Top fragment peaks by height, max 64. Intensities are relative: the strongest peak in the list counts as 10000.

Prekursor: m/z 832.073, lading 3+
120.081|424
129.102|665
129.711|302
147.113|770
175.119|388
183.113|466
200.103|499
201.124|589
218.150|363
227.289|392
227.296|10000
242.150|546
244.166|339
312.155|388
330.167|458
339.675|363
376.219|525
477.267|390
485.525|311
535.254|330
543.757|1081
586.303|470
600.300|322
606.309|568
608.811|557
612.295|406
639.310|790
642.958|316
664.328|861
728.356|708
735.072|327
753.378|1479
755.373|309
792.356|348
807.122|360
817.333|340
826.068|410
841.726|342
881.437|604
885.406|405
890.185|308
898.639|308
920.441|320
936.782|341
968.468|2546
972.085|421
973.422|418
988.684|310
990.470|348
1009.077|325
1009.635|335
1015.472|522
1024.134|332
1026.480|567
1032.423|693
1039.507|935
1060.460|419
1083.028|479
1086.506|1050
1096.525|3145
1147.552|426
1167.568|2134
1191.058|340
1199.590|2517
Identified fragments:
y1 +K: 147.113
y2 +A: 218.150
y4 +SA: 376.219
y5 +T: 477.267
y6 +E: 606.309
y7 +F: 753.378
y8 +Q: 881.437
y9 +S: 968.468
y10 +A: 1039.507
y11 +G: 1096.525
y12 +A: 1167.568
y20 2+: 1026.480
y21 2+ +L: 1083.028
y22 2+ +E: 1147.552
y23 2+ +S: 1191.058
b2 +LS: 201.124
b3 +E: 330.167
b9: 1015.472
b10 +A: 1086.506
b10 2+: 543.757
b11 +L: 1199.590
b11 2+: 600.300
b12 2+ +Q: 664.328
b14 2+ +AG: 728.356
y1-H2O: 129.102
y13-H2O 2+: 639.310
b2-H2O: 183.113
b3-H2O: 312.155
p-H2O 3+: 826.068
int. QA: 200.103
int. LQ: 242.150
Imm-F: 120.081
Top hit: LSELDDRADALQAGASQFETSAAK
Posterior probability: 99%
Modifications: none
Formula: C104H168N30O41
Calculated monoisotopic mass: 2493.1983 Da
Explained intensity: 56%
Bond coverage: 18 of 23
Order taken from the database: D5-D9, S21-A22

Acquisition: Sample origin: Homo sapiens. The digest was prepared with trypsin. Data were collected with HCD fragmentation on Orbitrap Exploris 480.